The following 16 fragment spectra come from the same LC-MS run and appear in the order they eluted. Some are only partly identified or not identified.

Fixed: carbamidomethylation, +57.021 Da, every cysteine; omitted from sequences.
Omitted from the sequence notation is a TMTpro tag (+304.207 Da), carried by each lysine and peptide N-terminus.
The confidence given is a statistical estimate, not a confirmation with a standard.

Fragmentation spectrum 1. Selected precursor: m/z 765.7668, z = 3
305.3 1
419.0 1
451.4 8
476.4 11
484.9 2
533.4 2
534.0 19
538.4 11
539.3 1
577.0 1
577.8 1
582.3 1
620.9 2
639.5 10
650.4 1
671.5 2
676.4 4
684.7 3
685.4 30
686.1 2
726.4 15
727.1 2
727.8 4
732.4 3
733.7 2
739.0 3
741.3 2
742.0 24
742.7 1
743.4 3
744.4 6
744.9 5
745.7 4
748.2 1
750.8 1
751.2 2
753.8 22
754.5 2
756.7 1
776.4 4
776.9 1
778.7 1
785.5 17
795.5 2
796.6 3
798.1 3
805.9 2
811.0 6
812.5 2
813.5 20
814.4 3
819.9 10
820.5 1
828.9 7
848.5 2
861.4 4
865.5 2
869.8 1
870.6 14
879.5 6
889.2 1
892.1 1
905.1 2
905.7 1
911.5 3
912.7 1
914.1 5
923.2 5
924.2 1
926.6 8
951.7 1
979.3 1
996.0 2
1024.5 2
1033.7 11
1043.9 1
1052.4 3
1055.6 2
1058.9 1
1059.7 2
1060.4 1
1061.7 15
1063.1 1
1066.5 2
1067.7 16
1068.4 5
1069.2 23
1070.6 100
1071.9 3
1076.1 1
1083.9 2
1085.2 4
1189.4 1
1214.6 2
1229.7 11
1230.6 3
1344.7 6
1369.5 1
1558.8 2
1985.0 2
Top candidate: KVDDSSELSSTSK [almost certain, 99%]
Ions assigned:
m/z 451.4: y(1)
m/z 476.4: b(3)²⁺
m/z 534.0: b(4)²⁺
m/z 538.4: y(2)
m/z 539.3: y(2) 13C
m/z 620.9: b(6)²⁺
m/z 639.5: y(3)
m/z 676.4: b(7)-H2O²⁺
m/z 685.4: b(7)²⁺
m/z 726.4: y(4)
m/z 742.0: b(8)²⁺
m/z 785.5: b(9)²⁺
m/z 795.5: y(5)-H2O
m/z 796.6: y(5)-NH3
m/z 813.5: y(5)
m/z 814.4: y(5) 13C
m/z 819.9: b(10)-H2O²⁺
m/z 828.9: b(10)²⁺
m/z 870.6: b(11)-H2O²⁺
m/z 879.5: b(11)²⁺
m/z 914.1: b(12)-H2O²⁺
m/z 923.2: b(12)²⁺
m/z 926.6: y(6)
m/z 1055.6: y(7)
m/z 1229.7: y(9)
m/z 1230.6: y(9) 13C
m/z 1344.7: y(10)
m/z 1558.8: y(12)

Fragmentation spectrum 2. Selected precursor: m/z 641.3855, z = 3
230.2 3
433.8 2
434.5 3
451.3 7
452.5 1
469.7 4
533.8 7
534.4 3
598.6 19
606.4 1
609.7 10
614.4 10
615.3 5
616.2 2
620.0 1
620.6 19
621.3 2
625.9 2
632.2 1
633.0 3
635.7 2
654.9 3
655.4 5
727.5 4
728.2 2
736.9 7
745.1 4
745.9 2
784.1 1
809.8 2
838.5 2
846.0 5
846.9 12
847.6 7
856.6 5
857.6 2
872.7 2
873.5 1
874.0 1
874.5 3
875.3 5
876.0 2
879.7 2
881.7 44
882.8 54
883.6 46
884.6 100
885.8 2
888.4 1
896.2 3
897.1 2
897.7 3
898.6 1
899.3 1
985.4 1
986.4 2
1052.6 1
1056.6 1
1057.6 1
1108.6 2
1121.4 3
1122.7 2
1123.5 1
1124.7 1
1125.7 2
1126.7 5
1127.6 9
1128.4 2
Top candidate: EKAEEIYK [highly likely, 90%]
Ions assigned:
m/z 451.3: y(1)
m/z 452.5: y(1) 13C
m/z 533.8: b(4)²⁺
m/z 598.6: b(5)²⁺
m/z 614.4: y(2)
m/z 615.3: y(2) 13C
m/z 654.9: b(6)²⁺
m/z 727.5: y(3)
m/z 745.1: y(7)²⁺
m/z 856.6: y(4)
m/z 857.6: y(4) 13C

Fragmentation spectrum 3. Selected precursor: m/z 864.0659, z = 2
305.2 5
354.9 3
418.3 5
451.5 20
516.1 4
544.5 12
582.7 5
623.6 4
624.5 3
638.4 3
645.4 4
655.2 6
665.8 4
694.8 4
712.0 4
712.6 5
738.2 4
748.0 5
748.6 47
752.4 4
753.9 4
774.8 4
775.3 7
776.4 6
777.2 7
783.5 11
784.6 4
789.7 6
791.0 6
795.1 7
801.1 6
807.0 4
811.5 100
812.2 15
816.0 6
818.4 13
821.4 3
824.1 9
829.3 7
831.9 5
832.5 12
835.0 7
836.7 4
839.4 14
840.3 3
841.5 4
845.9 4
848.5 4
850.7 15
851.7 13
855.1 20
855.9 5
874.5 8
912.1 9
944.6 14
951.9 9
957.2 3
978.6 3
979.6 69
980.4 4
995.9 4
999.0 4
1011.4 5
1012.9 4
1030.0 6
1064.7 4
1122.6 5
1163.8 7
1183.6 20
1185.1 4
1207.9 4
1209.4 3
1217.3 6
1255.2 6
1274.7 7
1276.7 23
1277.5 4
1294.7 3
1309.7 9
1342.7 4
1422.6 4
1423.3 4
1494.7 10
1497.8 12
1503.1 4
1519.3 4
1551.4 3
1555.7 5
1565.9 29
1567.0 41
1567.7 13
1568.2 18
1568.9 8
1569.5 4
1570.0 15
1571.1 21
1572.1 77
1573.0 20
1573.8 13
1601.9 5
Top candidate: LKEPSIK [less likely, 35%]; alternatively LKEPSLK [less likely, 35%]
The sequence fits with Ile and with Leu.
Ions assigned (best match):
m/z 418.3: b(1)
m/z 451.5: y(1)
m/z 748.6: y(4)
m/z 850.7: b(2)
m/z 855.1: parent-H2O²⁺
m/z 951.9: a(3)
m/z 979.6: b(3)
m/z 1163.8: b(5)
m/z 1276.7: b(6)
m/z 1309.7: y(6)

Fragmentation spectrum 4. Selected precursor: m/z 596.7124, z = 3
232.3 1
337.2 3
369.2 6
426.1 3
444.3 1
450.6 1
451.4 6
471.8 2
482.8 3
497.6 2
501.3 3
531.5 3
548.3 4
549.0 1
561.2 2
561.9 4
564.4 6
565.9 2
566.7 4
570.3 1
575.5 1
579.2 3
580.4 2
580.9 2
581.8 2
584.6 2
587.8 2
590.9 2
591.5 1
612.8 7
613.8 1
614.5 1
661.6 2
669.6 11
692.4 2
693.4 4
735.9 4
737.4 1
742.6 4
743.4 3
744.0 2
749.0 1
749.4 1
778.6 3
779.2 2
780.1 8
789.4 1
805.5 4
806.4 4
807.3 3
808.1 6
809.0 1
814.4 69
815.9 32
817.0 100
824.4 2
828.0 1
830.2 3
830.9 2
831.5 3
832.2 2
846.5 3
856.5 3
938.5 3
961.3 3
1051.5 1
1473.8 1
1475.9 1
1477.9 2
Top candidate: KINMELK [highly likely, 90%]
Ions assigned:
m/z 369.2: b(1)²⁺
m/z 426.1: b(2)²⁺
m/z 451.4: y(1)
m/z 482.8: b(3)²⁺
m/z 548.3: b(4)²⁺
m/z 564.4: y(2)
m/z 590.9: parent-H2O³⁺
m/z 612.8: b(5)²⁺
m/z 669.6: b(6)²⁺
m/z 693.4: y(3)
m/z 938.5: y(5)

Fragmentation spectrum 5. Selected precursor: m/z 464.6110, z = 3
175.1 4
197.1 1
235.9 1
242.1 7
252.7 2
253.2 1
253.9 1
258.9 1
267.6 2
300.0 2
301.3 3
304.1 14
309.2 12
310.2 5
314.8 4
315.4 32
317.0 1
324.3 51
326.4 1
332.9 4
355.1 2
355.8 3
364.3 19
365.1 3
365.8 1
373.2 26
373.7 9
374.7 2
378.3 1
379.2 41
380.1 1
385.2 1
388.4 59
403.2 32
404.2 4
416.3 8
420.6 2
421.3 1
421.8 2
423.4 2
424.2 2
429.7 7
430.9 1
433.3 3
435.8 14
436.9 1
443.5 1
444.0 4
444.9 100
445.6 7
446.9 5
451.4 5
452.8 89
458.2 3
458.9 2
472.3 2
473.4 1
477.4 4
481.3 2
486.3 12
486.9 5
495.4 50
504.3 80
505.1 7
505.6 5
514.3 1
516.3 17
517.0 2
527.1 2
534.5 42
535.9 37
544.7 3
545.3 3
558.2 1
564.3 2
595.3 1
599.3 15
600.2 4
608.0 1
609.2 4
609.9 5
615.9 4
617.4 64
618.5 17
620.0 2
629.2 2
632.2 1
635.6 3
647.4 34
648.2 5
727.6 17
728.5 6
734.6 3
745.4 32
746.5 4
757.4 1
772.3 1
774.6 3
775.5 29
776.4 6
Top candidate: AGTLQLTVER [almost certain, 99%]
Ions assigned:
m/z 175.1: y(1)
m/z 304.1: y(2)
m/z 309.2: y(5)²⁺
m/z 364.3: y(6)-H2O²⁺
m/z 373.2: y(6)²⁺
m/z 379.2: b(5)-H2O²⁺
m/z 388.4: b(5)²⁺
m/z 403.2: y(3)
m/z 404.2: y(3) 13C
m/z 416.3: b(2)-NH3
m/z 429.7: y(7)²⁺
m/z 433.3: b(2)
m/z 435.8: b(6)-H2O²⁺
m/z 444.9: b(6)²⁺
m/z 486.3: y(4)-H2O or b(7)-H2O²⁺
m/z 495.4: b(7)²⁺
m/z 504.3: y(4)
m/z 505.1: y(4) 13C
m/z 516.3: b(3)-H2O
m/z 535.9: b(8)-H2O²⁺
m/z 617.4: y(5)
m/z 618.5: y(5) 13C
m/z 647.4: b(4)
m/z 648.2: b(4) 13C
m/z 745.4: y(6)
m/z 746.5: y(6) 13C
m/z 775.5: b(5)
m/z 776.4: b(5) 13C

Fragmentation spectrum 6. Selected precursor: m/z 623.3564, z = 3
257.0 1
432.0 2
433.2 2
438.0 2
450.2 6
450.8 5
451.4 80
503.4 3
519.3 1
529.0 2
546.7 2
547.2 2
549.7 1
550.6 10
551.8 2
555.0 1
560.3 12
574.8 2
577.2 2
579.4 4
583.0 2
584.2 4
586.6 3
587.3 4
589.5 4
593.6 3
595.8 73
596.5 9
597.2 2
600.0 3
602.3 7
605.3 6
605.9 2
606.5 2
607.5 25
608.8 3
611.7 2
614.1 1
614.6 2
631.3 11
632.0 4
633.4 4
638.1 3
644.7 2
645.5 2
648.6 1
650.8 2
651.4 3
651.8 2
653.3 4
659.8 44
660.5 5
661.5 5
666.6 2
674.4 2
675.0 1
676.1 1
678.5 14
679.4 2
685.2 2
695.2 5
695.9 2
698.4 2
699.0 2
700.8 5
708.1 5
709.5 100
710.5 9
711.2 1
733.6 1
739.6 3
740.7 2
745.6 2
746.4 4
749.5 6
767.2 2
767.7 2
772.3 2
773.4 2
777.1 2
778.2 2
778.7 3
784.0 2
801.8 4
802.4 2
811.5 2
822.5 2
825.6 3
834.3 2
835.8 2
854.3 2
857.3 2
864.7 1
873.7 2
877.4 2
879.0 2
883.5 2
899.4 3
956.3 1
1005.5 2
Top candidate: QLAEMQNAAGVK [almost certain, 99%]
Ions assigned:
m/z 451.4: y(1)
m/z 550.6: y(2)
m/z 551.8: y(2) 13C
m/z 560.3: b(7)²⁺
m/z 595.8: b(8)²⁺
m/z 607.5: y(3)
m/z 631.3: b(9)²⁺
m/z 659.8: b(10)²⁺
m/z 678.5: y(4)
m/z 679.4: y(4) 13C
m/z 709.5: b(11)²⁺
m/z 746.4: b(4)
m/z 749.5: y(5)
m/z 1005.5: b(6)

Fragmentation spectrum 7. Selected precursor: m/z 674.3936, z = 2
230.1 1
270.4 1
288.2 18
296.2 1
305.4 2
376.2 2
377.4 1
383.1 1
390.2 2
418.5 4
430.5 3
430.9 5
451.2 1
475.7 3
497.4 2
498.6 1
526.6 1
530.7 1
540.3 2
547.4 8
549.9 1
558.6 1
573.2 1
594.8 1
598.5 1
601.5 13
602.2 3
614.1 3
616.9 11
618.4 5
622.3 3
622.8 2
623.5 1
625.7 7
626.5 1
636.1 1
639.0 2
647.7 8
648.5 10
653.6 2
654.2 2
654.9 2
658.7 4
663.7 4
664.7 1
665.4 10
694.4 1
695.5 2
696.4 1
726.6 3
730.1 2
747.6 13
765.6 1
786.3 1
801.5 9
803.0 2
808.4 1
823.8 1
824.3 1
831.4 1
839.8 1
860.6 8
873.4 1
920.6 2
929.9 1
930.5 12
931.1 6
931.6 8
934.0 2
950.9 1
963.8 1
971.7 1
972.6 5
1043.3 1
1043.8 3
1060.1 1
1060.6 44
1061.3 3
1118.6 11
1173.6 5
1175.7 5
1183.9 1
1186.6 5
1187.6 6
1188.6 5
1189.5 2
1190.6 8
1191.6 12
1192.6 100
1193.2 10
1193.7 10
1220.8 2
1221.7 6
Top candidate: LEAELAEIR [almost certain, 99%]
Ions assigned:
m/z 288.2: y(2)
m/z 390.2: a(1)
m/z 418.5: b(1)
m/z 547.4: b(2)
m/z 601.5: y(5)
m/z 618.4: b(3)
m/z 665.4: parent-H2O²⁺
m/z 747.6: b(4)
m/z 801.5: y(7)
m/z 860.6: b(5)
m/z 930.5: y(8)
m/z 1060.6: b(7)
m/z 1173.6: b(8)

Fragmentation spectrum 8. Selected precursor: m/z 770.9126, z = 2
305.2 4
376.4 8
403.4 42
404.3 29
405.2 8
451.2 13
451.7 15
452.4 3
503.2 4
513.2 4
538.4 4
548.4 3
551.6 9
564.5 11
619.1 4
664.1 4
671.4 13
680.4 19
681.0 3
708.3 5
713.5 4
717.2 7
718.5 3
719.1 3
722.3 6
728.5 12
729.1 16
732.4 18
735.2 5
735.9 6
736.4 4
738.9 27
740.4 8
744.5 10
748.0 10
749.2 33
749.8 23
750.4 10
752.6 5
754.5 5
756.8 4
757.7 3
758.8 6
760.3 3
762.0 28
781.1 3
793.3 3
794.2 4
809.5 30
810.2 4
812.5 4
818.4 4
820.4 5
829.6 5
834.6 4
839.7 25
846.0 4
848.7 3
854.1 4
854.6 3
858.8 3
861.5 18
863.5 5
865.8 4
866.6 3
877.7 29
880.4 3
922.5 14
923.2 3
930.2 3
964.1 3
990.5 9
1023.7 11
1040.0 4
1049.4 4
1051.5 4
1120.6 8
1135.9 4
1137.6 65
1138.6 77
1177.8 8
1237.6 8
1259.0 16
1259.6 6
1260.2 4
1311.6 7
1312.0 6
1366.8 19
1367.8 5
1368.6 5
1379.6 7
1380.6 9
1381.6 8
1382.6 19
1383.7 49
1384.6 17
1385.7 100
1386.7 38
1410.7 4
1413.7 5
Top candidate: VFEELTDVER [almost certain, 99%]
Ions assigned:
m/z 376.4: a(1)
m/z 403.4: y(3)
m/z 404.3: b(1)
m/z 405.2: b(1) 13C
m/z 680.4: b(3)
m/z 732.4: y(6)
m/z 762.0: parent-H2O²⁺
m/z 809.5: b(4)
m/z 861.5: y(7)
m/z 922.5: b(5)
m/z 990.5: y(8)
m/z 1023.7: b(6)
m/z 1120.6: b(7)-H2O
m/z 1137.6: y(9)
m/z 1138.6: b(7)
m/z 1237.6: b(8)
m/z 1366.8: b(9)
m/z 1367.8: b(9) 13C

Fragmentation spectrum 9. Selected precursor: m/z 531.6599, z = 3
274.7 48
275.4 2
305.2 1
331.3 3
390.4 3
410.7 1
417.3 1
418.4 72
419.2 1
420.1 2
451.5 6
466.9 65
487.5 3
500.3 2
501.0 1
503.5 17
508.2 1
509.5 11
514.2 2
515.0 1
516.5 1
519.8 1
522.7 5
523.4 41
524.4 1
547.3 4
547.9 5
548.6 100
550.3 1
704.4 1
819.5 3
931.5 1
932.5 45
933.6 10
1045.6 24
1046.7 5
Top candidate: ENIRDIPK [less likely, 25%]
Ions assigned:
m/z 274.7: y(2)²⁺ or b(2)²⁺
m/z 451.5: y(1)
m/z 466.9: y(5)²⁺ or b(5)²⁺
m/z 523.4: y(6)²⁺ or b(6)²⁺
m/z 548.6: y(2)
m/z 932.5: y(5) or b(5)
m/z 1045.6: b(6) or y(6)

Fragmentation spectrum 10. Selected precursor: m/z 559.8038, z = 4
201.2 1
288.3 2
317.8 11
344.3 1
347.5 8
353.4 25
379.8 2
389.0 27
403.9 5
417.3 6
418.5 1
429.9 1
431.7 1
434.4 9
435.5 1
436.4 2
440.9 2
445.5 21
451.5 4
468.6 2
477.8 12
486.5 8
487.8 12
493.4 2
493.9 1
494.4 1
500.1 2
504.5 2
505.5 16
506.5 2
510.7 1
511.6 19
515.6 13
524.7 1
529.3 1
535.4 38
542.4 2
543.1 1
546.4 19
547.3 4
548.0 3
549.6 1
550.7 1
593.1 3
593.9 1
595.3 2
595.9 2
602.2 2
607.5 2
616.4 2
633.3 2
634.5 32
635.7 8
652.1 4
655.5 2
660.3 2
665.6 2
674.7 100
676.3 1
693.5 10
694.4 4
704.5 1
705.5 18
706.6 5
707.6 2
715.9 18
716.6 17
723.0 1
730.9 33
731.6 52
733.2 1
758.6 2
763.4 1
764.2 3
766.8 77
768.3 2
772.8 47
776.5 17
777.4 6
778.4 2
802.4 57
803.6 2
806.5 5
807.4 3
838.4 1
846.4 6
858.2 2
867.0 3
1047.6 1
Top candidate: EAEAAIYHLQLFEELR [almost certain, 99%]
Ions assigned:
m/z 317.8: b(3)²⁺
m/z 347.5: y(5)²⁺
m/z 353.4: b(4)²⁺
m/z 389.0: b(5)²⁺
m/z 403.9: y(6)²⁺
m/z 417.3: y(3)
m/z 418.5: y(3) 13C
m/z 434.4: b(1)
m/z 435.5: b(1) 13C
m/z 445.5: b(6)²⁺
m/z 487.8: y(11)³⁺
m/z 505.5: b(2) or y(12)-H2O³⁺
m/z 511.6: y(12)³⁺
m/z 515.6: y(8)-H2O²⁺
m/z 535.4: y(13)³⁺
m/z 546.4: y(4)
m/z 547.3: y(4) 13C
m/z 593.1: y(9)²⁺
m/z 595.3: b(8)²⁺
m/z 634.5: b(3)
m/z 652.1: b(9)²⁺
m/z 665.6: y(10)-H2O²⁺
m/z 674.7: y(10)²⁺
m/z 693.5: y(5)
m/z 694.4: y(5) 13C
m/z 705.5: b(4)
m/z 706.6: b(4) 13C
m/z 715.9: b(10)²⁺
m/z 730.9: y(11)²⁺
m/z 766.8: y(12)²⁺
m/z 772.8: b(11)²⁺
m/z 776.5: b(5)
m/z 777.4: b(5) 13C
m/z 802.4: y(13)²⁺
m/z 806.5: y(6)
m/z 807.4: y(6) 13C

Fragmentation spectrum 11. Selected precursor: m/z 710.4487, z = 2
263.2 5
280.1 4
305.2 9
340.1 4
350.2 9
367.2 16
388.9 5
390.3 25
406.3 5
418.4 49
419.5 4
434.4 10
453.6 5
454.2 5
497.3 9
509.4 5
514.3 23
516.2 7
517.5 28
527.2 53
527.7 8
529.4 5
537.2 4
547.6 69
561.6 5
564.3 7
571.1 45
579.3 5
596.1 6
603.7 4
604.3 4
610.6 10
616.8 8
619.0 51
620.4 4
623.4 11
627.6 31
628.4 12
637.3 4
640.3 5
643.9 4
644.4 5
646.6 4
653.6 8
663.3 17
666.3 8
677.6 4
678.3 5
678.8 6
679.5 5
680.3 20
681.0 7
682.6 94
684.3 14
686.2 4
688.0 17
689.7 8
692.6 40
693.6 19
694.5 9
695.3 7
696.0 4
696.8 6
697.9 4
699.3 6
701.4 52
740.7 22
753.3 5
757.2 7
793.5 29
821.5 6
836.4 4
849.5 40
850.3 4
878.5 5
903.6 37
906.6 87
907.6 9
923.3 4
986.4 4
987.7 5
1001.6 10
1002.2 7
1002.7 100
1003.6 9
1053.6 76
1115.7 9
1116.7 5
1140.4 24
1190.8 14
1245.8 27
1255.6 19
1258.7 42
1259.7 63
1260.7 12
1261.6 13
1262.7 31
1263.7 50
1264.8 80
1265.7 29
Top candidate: LVYILPLER [almost certain, 99%]
Ions assigned:
m/z 390.3: a(1)
m/z 418.4: b(1)
m/z 419.5: b(1) 13C
m/z 497.3: y(4)-NH3
m/z 514.3: y(4)
m/z 517.5: b(2)
m/z 627.6: y(5)
m/z 680.3: b(3)
m/z 701.4: parent-H2O²⁺
m/z 740.7: y(6)
m/z 793.5: b(4)
m/z 903.6: y(7)
m/z 906.6: b(5)
m/z 907.6: b(5) 13C
m/z 1002.7: y(8)
m/z 1245.8: b(8)

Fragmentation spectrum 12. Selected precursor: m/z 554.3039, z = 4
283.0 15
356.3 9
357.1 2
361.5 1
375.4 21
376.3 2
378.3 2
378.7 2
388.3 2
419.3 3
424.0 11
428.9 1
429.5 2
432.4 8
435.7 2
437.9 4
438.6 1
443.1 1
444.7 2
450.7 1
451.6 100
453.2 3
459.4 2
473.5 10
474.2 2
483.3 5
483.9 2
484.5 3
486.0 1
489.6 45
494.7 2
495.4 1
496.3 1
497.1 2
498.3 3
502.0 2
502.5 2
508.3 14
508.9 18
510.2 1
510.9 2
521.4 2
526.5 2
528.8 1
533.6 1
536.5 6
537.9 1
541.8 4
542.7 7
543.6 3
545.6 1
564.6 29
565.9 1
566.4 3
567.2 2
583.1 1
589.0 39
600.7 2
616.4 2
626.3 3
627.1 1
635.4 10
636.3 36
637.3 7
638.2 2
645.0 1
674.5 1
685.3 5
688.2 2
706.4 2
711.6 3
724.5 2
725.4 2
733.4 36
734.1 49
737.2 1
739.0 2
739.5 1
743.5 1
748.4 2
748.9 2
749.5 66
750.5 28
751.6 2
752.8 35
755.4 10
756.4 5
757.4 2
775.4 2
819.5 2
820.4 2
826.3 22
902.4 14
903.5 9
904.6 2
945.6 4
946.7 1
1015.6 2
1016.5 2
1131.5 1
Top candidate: TDDIPVWDQEFLK [almost certain, 99%]
Ions assigned:
m/z 283.0: y(2)²⁺
m/z 356.3: y(3)²⁺
m/z 375.4: b(4)²⁺
m/z 424.0: b(5)²⁺
m/z 451.6: y(1)
m/z 473.5: b(6)²⁺
m/z 521.4: b(2)
m/z 542.7: y(6)²⁺
m/z 564.6: y(2)
m/z 566.4: b(7)²⁺
m/z 635.4: y(7)²⁺
m/z 636.3: b(3)
m/z 637.3: b(3) 13C
m/z 685.3: y(8)²⁺
m/z 711.6: y(3)
m/z 733.4: y(9)²⁺
m/z 749.5: b(4)
m/z 750.5: b(4) 13C
m/z 752.8: b(10)²⁺
m/z 826.3: b(11)²⁺
m/z 945.6: b(6)
m/z 946.7: b(6) 13C

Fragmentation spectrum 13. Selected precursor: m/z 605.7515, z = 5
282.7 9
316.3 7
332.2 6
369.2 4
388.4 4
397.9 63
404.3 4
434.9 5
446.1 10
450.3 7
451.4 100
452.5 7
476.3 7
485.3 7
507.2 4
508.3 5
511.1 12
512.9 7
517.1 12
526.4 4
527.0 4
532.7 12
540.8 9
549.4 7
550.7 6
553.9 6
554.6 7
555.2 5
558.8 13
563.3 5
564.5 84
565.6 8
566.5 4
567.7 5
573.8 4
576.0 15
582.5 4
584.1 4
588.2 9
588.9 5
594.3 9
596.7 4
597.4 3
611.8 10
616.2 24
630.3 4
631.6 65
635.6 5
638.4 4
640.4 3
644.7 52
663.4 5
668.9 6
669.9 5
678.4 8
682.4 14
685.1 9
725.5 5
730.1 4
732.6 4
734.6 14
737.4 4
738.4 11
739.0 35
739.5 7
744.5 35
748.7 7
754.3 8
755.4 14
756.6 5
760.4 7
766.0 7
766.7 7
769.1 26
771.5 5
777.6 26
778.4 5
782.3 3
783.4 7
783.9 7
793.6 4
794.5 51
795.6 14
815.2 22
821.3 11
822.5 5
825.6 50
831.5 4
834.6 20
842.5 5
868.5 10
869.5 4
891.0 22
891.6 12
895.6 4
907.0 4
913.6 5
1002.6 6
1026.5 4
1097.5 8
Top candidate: VQVYPPVGAM[Oxidation]SVLTQLQESLLK [almost certain, 98%]
Ions assigned:
m/z 282.7: y(2)²⁺
m/z 397.9: b(4)²⁺
m/z 404.3: b(1)
m/z 451.4: y(1)
m/z 452.5: y(1) 13C
m/z 564.5: y(2)
m/z 565.6: y(2) 13C
m/z 631.6: b(3)
m/z 739.0: y(10)²⁺
m/z 777.6: b(4)-NH3
m/z 778.4: b(4)-NH3 13C
m/z 794.5: b(4)
m/z 795.6: b(4) 13C
m/z 891.6: b(5)

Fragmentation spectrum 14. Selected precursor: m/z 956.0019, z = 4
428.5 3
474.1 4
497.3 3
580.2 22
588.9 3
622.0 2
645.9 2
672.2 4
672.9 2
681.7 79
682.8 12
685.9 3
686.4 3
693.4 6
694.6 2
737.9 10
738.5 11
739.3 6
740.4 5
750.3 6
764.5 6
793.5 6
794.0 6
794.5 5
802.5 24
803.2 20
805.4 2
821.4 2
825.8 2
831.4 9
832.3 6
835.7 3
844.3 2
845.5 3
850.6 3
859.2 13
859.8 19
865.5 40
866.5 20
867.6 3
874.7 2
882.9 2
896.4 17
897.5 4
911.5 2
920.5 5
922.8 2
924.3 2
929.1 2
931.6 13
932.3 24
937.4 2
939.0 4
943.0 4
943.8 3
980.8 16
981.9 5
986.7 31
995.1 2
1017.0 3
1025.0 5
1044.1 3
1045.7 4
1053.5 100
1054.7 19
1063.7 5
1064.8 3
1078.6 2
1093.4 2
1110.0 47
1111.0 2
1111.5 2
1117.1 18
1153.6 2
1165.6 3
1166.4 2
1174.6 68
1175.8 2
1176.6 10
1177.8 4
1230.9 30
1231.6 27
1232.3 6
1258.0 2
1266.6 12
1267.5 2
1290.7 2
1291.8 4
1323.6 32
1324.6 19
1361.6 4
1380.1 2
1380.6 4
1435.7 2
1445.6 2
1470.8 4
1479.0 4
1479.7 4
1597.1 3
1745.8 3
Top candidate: FQLGDPTLNALEIWGAEYQESNALLLRPSDR [almost certain, 99%]
Ions assigned:
m/z 474.1: y(4)
m/z 580.2: b(2)
m/z 681.7: b(10)²⁺
m/z 693.4: b(3)
m/z 737.9: b(11)²⁺
m/z 802.5: b(12)²⁺
m/z 831.4: y(14)²⁺
m/z 859.2: b(13)²⁺
m/z 865.5: b(5)
m/z 866.5: b(5) 13C
m/z 896.4: y(15)²⁺
m/z 931.6: y(16)²⁺
m/z 980.8: b(15)²⁺
m/z 1053.5: y(18)²⁺
m/z 1063.7: b(7)
m/z 1064.8: b(7) 13C
m/z 1110.0: y(19)²⁺
m/z 1176.6: b(8)
m/z 1177.8: b(8) 13C
m/z 1230.9: y(21)²⁺
m/z 1266.6: y(22)²⁺
m/z 1323.6: y(23)²⁺
m/z 1361.6: b(10)
m/z 1479.0: y(26)²⁺

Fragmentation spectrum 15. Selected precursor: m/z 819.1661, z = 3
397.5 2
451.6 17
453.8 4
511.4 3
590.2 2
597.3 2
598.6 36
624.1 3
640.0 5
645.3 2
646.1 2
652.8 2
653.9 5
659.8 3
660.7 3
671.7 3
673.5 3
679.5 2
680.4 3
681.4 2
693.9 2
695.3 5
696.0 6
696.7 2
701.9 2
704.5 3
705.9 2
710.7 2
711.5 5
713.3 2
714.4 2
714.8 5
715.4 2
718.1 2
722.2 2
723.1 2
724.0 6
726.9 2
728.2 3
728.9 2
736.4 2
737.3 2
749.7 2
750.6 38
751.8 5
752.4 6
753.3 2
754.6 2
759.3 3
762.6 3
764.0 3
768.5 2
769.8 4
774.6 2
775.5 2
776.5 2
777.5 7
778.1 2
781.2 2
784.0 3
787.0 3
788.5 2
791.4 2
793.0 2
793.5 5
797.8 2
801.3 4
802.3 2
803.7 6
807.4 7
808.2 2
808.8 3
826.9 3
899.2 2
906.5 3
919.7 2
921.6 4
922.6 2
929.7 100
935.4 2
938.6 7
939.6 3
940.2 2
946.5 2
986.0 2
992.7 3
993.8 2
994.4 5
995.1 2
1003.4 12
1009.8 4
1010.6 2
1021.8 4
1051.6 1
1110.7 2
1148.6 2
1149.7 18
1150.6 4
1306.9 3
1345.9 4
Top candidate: VYIILDQPVTALNLFK [almost certain, 99%]
Ions assigned:
m/z 451.6: y(1)
m/z 598.6: y(2)
m/z 680.4: b(3)
m/z 711.5: y(3)
m/z 750.6: b(11)-H2O²⁺
m/z 793.5: b(4)
m/z 906.5: b(5)
m/z 929.7: b(14)²⁺
m/z 938.6: y(5)
m/z 939.6: y(5) 13C
m/z 1003.4: b(15)²⁺
m/z 1009.8: y(6)
m/z 1010.6: y(6) 13C
m/z 1021.8: b(6)
m/z 1110.7: y(7)
m/z 1149.7: b(7)
m/z 1150.6: b(7) 13C
m/z 1306.9: y(9)
m/z 1345.9: b(9)

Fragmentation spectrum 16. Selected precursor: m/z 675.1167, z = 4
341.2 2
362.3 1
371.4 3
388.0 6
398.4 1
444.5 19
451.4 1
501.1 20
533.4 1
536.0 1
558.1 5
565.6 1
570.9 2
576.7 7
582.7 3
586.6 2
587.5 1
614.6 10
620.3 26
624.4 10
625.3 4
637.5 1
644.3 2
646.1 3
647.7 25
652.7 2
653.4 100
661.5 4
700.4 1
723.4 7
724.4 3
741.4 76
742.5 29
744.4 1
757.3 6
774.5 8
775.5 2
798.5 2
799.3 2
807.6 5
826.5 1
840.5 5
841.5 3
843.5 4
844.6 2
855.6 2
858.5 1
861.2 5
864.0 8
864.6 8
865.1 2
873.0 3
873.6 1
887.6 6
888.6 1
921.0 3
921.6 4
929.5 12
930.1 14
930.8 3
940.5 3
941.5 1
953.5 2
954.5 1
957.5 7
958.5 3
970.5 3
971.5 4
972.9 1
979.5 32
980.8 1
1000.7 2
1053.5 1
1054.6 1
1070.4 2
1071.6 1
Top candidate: LDQILLNGNNITMLVPGGEGPEV [highly likely, 90%]
Ions assigned:
m/z 444.5: b(5)²⁺
m/z 501.1: b(6)²⁺
m/z 661.5: b(3)
m/z 723.4: y(8)-H2O
m/z 724.4: y(8)-H2O 13C
m/z 741.4: y(8)
m/z 742.5: y(8) 13C
m/z 774.5: b(4)
m/z 775.5: b(4) 13C
m/z 807.6: b(12)²⁺
m/z 840.5: y(9)
m/z 841.5: y(9) 13C
m/z 864.0: b(13)-H2O²⁺
m/z 873.0: b(13)²⁺
m/z 887.6: b(5)
m/z 888.6: b(5) 13C
m/z 929.5: b(14)²⁺
m/z 979.5: b(15)²⁺

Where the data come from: Sample organism: Mus musculus. Experimental condition: material: retina; mixed conditions: nine mouse strains at 4, 12 and 18 months, both sexes, plus pooled carrier channel. Digestion protease: trypsin. The instrument in this experiment was Orbitrap Eclipse; ions were fragmented by CID. Fragment masses are of low resolution, good to about 0.5 m/z.